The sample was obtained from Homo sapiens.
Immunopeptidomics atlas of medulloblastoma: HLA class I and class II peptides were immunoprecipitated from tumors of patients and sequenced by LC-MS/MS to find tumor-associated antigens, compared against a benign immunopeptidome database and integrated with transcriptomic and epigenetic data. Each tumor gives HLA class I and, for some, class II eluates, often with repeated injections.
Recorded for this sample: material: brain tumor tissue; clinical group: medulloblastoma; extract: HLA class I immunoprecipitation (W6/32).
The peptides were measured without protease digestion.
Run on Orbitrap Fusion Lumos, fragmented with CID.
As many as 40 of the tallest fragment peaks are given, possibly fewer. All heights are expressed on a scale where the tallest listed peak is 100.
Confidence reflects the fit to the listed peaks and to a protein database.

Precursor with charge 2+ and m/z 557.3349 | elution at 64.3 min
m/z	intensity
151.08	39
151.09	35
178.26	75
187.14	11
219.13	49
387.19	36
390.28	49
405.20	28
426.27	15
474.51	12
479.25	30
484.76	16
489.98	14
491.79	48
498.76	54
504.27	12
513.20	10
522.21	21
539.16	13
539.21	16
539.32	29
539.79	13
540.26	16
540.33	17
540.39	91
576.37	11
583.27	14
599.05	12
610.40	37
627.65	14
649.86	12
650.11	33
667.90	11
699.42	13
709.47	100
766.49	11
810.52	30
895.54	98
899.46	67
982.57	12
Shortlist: {"RLINLVGESL": "confident"}
Mods: none | Elemental formula: C49H88N14O15 | Error: -0.1 ppm | Matched intensity: 34% | Bonds covered: 5 of 9 | Protein: Large proline-rich protein BAG6 (BAG6, P46379) | Protein positions: 321-330 | Observed mass: 1112.655 Da | Order not fixed by the main ion series: R1-L5
Assigned peaks: 219.13 y2 | 387.19 y4-H2O | 405.20 y4 | 491.79 b9++ | 504.27 y5 | 610.40 b5 | 709.47 b6 | 766.49 b7 | 895.54 b8